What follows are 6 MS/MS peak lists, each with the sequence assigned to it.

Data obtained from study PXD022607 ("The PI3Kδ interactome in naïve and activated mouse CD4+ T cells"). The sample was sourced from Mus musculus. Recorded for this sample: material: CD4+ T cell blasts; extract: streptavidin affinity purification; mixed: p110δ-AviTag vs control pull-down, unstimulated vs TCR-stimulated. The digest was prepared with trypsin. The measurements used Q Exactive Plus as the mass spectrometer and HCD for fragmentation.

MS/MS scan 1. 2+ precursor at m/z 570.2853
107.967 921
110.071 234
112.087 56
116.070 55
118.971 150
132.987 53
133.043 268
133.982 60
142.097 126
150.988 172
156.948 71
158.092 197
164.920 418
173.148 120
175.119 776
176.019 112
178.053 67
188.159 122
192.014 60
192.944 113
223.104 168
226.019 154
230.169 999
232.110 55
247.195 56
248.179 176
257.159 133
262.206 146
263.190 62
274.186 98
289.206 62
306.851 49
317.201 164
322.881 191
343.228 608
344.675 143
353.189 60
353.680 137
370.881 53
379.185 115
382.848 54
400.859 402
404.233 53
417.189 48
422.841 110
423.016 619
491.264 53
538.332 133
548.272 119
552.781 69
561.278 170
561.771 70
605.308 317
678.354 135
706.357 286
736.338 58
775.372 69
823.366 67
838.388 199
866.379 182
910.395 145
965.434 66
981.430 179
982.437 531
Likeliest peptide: [+229.1629]-SSSNTC[+57.0215]VR - confident, 99%
Calculated mass: 1138.5604 Da | Intensity explained: 36%
Fragment assignments:
107.967 921 n/a
110.071 234 n/a
112.087 56 imm. R-NH3
116.070 55 n/a
118.971 150 n/a
132.987 53 n/a
133.043 268 imm. C(cam)
133.982 60 n/a
142.097 126 n/a
150.988 172 n/a
156.948 71 n/a
158.092 197 y1-NH3
164.920 418 n/a
173.148 120 n/a
175.119 776 y1
176.019 112 n/a
178.053 67 n/a
188.159 122 n/a
192.014 60 n/a
192.944 113 n/a
223.104 168 n/a
226.019 154 n/a
230.169 999 intact tag
232.110 55 n/a
247.195 56 n/a
248.179 176 n/a
257.159 133 y2-NH3
262.206 146 n/a
263.190 62 n/a
274.186 98 y2
289.206 62 a1
306.851 49 n/a
317.201 164 b1
322.881 191 n/a
343.228 608 n/a
344.675 143 n/a
353.189 60 n/a
353.680 137 n/a
370.881 53 n/a
379.185 115 n/a
382.848 54 n/a
400.859 402 n/a
404.233 53 b2
417.189 48 y3-NH3
422.841 110 n/a
423.016 619 n/a
491.264 53 b3
538.332 133 n/a
548.272 119 n/a
552.781 69 n/a
561.278 170 parent-H2O++
561.771 70 parent-NH3++
605.308 317 b4
678.354 135 n/a
706.357 286 b5
736.338 58 y6
775.372 69 n/a
823.366 67 y7
838.388 199 a6
866.379 182 b6
910.395 145 n/a
965.434 66 n/a
981.430 179 n/a
982.437 531 n/a

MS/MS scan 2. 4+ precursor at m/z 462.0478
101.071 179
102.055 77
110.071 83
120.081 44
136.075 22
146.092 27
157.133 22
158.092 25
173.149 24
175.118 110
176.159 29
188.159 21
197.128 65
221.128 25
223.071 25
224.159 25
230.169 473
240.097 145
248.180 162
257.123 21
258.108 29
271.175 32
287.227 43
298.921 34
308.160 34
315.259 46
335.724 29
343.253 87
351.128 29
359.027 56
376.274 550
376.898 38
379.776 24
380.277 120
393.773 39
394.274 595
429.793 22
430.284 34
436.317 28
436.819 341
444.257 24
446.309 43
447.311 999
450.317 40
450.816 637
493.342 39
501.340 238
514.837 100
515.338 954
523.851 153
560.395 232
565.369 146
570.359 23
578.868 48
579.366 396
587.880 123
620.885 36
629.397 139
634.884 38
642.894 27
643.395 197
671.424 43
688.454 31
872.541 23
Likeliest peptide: [+229.1629]-ISK[+229.1629]LEQQLAK[+229.1629] - confident, 99%
Calculated mass: 1844.1704 Da | Intensity explained: 68%
Fragment assignments:
101.071 179 imm. Q
102.055 77 imm. E
110.071 83 n/a
120.081 44 n/a
136.075 22 n/a
146.092 27 n/a
157.133 22 n/a
158.092 25 n/a
173.149 24 n/a
175.118 110 n/a
176.159 29 n/a
188.159 21 n/a
197.128 65 n/a
221.128 25 n/a
223.071 25 n/a
224.159 25 y2++
230.169 473 intact tag
240.097 145 internal EQ-H2O
248.180 162 n/a
257.123 21 internal QQ
258.108 29 internal EQ
271.175 32 n/a
287.227 43 n/a
298.921 34 n/a
308.160 34 n/a
315.259 46 a1
335.724 29 n/a
343.253 87 b1
351.128 29 n/a
359.027 56 n/a
376.274 550 y1
376.898 38 n/a
379.776 24 n/a
380.277 120 n/a
393.773 39 n/a
394.274 595 b3++
429.793 22 n/a
430.284 34 b2
436.317 28 n/a
436.819 341 n/a
444.257 24 n/a
446.309 43 n/a
447.311 999 y2
450.317 40 n/a
450.816 637 b4++
493.342 39 n/a
501.340 238 n/a
514.837 100 n/a
515.338 954 b5++
523.851 153 n/a
560.395 232 y3
565.369 146 n/a
570.359 23 b6-H2O++
578.868 48 n/a
579.366 396 b6++
587.880 123 n/a
620.885 36 n/a
629.397 139 n/a
634.884 38 b7-NH3++
642.894 27 n/a
643.395 197 b7++
671.424 43 y4-NH3
688.454 31 y4
872.541 23 n/a

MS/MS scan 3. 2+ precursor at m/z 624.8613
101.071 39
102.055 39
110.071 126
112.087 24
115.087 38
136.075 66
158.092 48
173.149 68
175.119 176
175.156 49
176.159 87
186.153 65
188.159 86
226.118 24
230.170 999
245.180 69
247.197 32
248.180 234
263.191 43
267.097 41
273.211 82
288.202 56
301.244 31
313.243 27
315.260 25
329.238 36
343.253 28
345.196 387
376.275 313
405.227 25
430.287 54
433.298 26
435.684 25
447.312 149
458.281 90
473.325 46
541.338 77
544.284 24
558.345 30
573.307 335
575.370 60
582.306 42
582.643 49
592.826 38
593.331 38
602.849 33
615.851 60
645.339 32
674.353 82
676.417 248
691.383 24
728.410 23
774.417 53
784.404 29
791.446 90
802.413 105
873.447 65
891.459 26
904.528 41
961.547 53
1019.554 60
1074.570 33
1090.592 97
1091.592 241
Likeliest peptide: [+229.1629]-DIDTQAK[+229.1629] - confident, 99%
Calculated mass: 1247.7127 Da | Intensity explained: 55%
Fragment assignments:
101.071 39 imm. Q
102.055 39 n/a
110.071 126 n/a
112.087 24 n/a
115.087 38 n/a
136.075 66 n/a
158.092 48 n/a
173.149 68 n/a
175.119 176 n/a
175.156 49 n/a
176.159 87 n/a
186.153 65 n/a
188.159 86 n/a
226.118 24 n/a
230.170 999 intact tag
245.180 69 n/a
247.197 32 n/a
248.180 234 n/a
263.191 43 n/a
267.097 41 n/a
273.211 82 n/a
288.202 56 n/a
301.244 31 n/a
313.243 27 n/a
315.260 25 n/a
329.238 36 n/a
343.253 28 n/a
345.196 387 b1
376.275 313 y1
405.227 25 n/a
430.287 54 a2
433.298 26 n/a
435.684 25 n/a
447.312 149 y2
458.281 90 b2
473.325 46 n/a
541.338 77 n/a
544.284 24 n/a
558.345 30 y3-NH3
573.307 335 b3
575.370 60 y3
582.306 42 n/a
582.643 49 n/a
592.826 38 n/a
593.331 38 n/a
602.849 33 n/a
615.851 60 parent-H2O++
645.339 32 n/a
674.353 82 b4
676.417 248 y4
691.383 24 n/a
728.410 23 n/a
774.417 53 y5-NH3
784.404 29 b5-H2O
791.446 90 y5
802.413 105 b5
873.447 65 b6
891.459 26 n/a
904.528 41 y6
961.547 53 n/a
1019.554 60 n/a
1074.570 33 n/a
1090.592 97 n/a
1091.592 241 n/a

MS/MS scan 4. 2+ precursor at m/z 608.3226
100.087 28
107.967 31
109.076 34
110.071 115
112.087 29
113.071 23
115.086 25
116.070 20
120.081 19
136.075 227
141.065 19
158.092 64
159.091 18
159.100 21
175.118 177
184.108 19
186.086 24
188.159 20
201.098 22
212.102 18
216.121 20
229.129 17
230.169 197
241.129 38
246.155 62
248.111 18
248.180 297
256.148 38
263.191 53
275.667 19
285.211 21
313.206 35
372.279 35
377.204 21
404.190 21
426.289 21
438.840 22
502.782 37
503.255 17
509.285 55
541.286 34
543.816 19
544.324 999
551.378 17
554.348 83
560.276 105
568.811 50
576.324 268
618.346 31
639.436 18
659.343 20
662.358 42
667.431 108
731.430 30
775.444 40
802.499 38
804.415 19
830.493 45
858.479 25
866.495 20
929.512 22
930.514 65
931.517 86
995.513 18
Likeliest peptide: [+229.1629]-M[+15.9949]LGALYM[+15.9949]R - probable, 90%
Calculated mass: 1214.6354 Da | Intensity explained: 33%
Fragment assignments:
100.087 28 n/a
107.967 31 n/a
109.076 34 n/a
110.071 115 n/a
112.087 29 imm. R-NH3
113.071 23 n/a
115.086 25 n/a
116.070 20 n/a
120.081 19 n/a
136.075 227 imm. Y
141.065 19 n/a
158.092 64 y1-NH3
159.091 18 n/a
159.100 21 n/a
175.118 177 y1
184.108 19 n/a
186.086 24 n/a
188.159 20 n/a
201.098 22 n/a
212.102 18 n/a
216.121 20 n/a
229.129 17 n/a
230.169 197 intact tag
241.129 38 n/a
246.155 62 n/a
248.111 18 n/a
248.180 297 n/a
256.148 38 n/a
263.191 53 n/a
275.667 19 n/a
285.211 21 n/a
313.206 35 n/a
372.279 35 n/a
377.204 21 b1
404.190 21 n/a
426.289 21 b2-CH4SO
438.840 22 n/a
502.782 37 n/a
503.255 17 n/a
509.285 55 n/a
541.286 34 n/a
543.816 19 n/a
544.324 999 n/a
551.378 17 n/a
554.348 83 b4-CH4SO
560.276 105 n/a
568.811 50 n/a
576.324 268 parent-CH4SO++
618.346 31 b4
639.436 18 n/a
659.343 20 n/a
662.358 42 y6-CH4SO
667.431 108 b5-CH4SO
731.430 30 b5
775.444 40 y7-CH4SO
802.499 38 n/a
804.415 19 n/a
830.493 45 b6-CH4SO
858.479 25 n/a
866.495 20 n/a
929.512 22 n/a
930.514 65 n/a
931.517 86 n/a
995.513 18 n/a

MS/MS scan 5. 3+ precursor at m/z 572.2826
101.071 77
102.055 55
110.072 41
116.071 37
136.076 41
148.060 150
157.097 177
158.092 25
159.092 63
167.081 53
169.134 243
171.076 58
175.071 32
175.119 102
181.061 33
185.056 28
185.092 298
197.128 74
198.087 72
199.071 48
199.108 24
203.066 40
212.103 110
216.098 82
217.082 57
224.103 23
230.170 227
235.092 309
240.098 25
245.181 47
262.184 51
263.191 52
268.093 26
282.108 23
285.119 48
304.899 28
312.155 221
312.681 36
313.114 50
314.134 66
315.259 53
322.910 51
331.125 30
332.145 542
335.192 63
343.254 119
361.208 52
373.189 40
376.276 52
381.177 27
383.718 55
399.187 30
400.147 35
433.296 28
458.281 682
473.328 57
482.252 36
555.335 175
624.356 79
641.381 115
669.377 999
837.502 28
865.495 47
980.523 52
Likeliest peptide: [+229.1629]-IDPNPVDSQSTPSE - confident, 99%
Calculated mass: 1713.8260 Da | Intensity explained: 79%
Fragment assignments:
101.071 77 imm. Q
102.055 55 imm. E
110.072 41 n/a
116.071 37 n/a
136.076 41 n/a
148.060 150 y1
157.097 177 internal PS-CO
158.092 25 n/a
159.092 63 n/a
167.081 53 internal PS-H2O
169.134 243 internal PV-CO
171.076 58 n/a
175.071 32 internal DS-CO
175.119 102 n/a
181.061 33 n/a
185.056 28 internal DS-H2O
185.092 298 internal PS
197.128 74 internal PV
198.087 72 internal SQ-H2O
199.071 48 n/a
199.108 24 internal TP
203.066 40 internal DS
212.103 110 internal PN
216.098 82 internal SQ
217.082 57 y2-H2O
224.103 23 n/a
230.170 227 intact tag
235.092 309 y2
240.098 25 n/a
245.181 47 n/a
262.184 51 n/a
263.191 52 n/a
268.093 26 n/a
282.108 23 n/a
285.119 48 n/a
304.899 28 n/a
312.155 221 internal PVD
312.681 36 n/a
313.114 50 internal DSQ-H2O
314.134 66 y3-H2O
315.259 53 a1
322.910 51 n/a
331.125 30 internal DSQ
332.145 542 y3
335.192 63 n/a
343.254 119 b1
361.208 52 n/a
373.189 40 n/a
376.276 52 n/a
381.177 27 n/a
383.718 55 n/a
399.187 30 internal PVDS
400.147 35 n/a
433.296 28 n/a
458.281 682 b2
473.328 57 n/a
482.252 36 n/a
555.335 175 b3
624.356 79 n/a
641.381 115 a4
669.377 999 b4
837.502 28 a6
865.495 47 b6
980.523 52 b7

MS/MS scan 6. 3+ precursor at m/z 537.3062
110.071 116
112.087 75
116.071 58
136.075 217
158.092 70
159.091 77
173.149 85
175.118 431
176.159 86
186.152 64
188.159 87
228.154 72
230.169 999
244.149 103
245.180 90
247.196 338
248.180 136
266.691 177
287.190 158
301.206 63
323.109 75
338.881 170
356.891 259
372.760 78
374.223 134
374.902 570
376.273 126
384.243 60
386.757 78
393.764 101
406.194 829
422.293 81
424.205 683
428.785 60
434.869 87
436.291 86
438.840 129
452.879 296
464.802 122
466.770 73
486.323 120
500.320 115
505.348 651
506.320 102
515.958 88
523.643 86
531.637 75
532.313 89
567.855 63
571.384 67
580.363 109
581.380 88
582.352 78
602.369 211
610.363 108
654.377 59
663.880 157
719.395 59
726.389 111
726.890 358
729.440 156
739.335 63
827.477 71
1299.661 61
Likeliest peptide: [+229.1629]-GK[+229.1629]GAVGAYGSER - probable, 90%
Calculated mass: 1608.8989 Da | Intensity explained: 23%
Fragment assignments:
110.071 116 n/a
112.087 75 imm. R-NH3
116.071 58 n/a
136.075 217 imm. Y
158.092 70 y1-NH3
159.091 77 n/a
173.149 85 n/a
175.118 431 y1
176.159 86 n/a
186.152 64 n/a
188.159 87 n/a
228.154 72 n/a
230.169 999 intact tag
244.149 103 n/a
245.180 90 n/a
247.196 338 n/a
248.180 136 n/a
266.691 177 n/a
287.190 158 b1
301.206 63 n/a
323.109 75 n/a
338.881 170 n/a
356.891 259 n/a
372.760 78 n/a
374.223 134 n/a
374.902 570 n/a
376.273 126 n/a
384.243 60 n/a
386.757 78 b4++
393.764 101 n/a
406.194 829 n/a
422.293 81 n/a
424.205 683 n/a
428.785 60 n/a
434.869 87 n/a
436.291 86 b5++
438.840 129 n/a
452.879 296 n/a
464.802 122 b6++
466.770 73 n/a
486.323 120 n/a
500.320 115 b7++
505.348 651 n/a
506.320 102 n/a
515.958 88 n/a
523.643 86 n/a
531.637 75 n/a
532.313 89 n/a
567.855 63 n/a
571.384 67 n/a
580.363 109 n/a
581.380 88 n/a
582.352 78 n/a
602.369 211 n/a
610.363 108 b9++
654.377 59 n/a
663.880 157 n/a
719.395 59 n/a
726.389 111 n/a
726.890 358 n/a
729.440 156 n/a
739.335 63 y7
827.477 71 n/a
1299.661 61 n/a